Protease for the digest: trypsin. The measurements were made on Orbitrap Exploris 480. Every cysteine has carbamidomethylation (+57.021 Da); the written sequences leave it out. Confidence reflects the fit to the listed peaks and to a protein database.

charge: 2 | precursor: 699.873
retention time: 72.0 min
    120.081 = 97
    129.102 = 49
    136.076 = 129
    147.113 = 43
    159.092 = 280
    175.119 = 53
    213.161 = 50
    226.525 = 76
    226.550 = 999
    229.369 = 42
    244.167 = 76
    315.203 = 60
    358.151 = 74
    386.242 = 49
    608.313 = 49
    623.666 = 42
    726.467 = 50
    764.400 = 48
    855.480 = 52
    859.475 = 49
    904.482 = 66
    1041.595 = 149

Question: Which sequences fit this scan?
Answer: NGWSVEQVLAAPK, 99%

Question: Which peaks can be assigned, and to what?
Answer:
- y1, 147.113
- y2, 244.167
- y3, 315.203
- y4, 386.242
- y8, 855.480
- y10, 1041.595
- b3, 358.151
- y1-H2O, 129.102
- immonium W, 159.092

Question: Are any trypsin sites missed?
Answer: Missed sites: 0.

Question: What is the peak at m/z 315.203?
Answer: Ion y3 is the peak at m/z 315.203: the last 3 residues (APK), charge 1+.

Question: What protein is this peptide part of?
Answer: Thiolase-like protein (DAEQUDRAFT_693803, A0A165P105, Daedalea quercina), residues 198 to 210 (not unique: other genes encoding it, 1).

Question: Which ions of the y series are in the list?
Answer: y1, y2, y3, y4, y8 and y10.